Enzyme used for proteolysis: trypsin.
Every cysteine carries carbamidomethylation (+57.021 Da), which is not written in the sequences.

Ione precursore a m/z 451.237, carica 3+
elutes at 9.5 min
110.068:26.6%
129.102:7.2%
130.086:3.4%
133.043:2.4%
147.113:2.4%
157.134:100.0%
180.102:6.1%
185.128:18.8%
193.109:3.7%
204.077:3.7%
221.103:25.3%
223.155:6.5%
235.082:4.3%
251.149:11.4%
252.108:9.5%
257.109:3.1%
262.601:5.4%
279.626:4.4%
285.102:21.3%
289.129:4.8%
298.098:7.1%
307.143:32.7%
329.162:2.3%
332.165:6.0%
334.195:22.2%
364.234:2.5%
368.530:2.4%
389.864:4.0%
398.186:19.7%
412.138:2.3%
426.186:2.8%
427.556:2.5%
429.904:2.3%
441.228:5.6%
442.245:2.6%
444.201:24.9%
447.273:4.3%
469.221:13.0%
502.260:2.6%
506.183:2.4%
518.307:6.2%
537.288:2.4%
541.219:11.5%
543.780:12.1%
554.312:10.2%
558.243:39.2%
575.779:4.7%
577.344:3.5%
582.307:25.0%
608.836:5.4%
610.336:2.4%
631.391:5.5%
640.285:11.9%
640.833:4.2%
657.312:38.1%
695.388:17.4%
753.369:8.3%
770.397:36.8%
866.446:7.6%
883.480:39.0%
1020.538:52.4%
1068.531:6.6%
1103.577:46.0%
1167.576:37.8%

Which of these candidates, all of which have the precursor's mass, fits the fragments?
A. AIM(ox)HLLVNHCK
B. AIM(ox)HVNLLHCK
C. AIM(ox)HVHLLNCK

(A)
b and y ions matched to peaks: 18 for A, 11 for B and 10 for C.

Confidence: very strong
Fragment annotation: y(1)-H2O 129.102; y(1)-NH3 130.086; imm. C(cam) 133.043; y(1) 147.113; a(2) 157.134; b(2) 185.128; int. HL-CO 223.155; int. HL 251.149; int. NH 252.108; int. M(ox)H-CO 257.109; y(4)^2 279.626; int. M(ox)H 285.102; int. HC 298.098; y(2) 307.143; y(5)^2 329.162; b(3) 332.165; int. HLL 364.234; y(9)^3 389.864; int. IM(ox)H 398.186; int. NHC 412.138; y(10)^3 427.556; prec-CH4SO^3 429.904; a(4) 441.228; y(7)^2 442.245; y(3) 444.201; b(4) 469.221; y(8)-NH3^2 502.260; b(5)-CH4SO 518.307; y(4)-NH3 541.219; a(5) 554.312; y(4) 558.243; y(9)-NH3^2 575.779; b(5) 582.307; y(10)-CH4SO^2 608.836; b(6)-CH4SO 631.391; y(5)-NH3 640.285; y(10)^2 640.833; y(5) 657.312; b(6) 695.388; y(6)-NH3 753.369; y(6) 770.397; y(7)-NH3 866.446; y(7) 883.480; y(8) 1020.538; y(9)-CH4SO 1103.577; y(9) 1167.576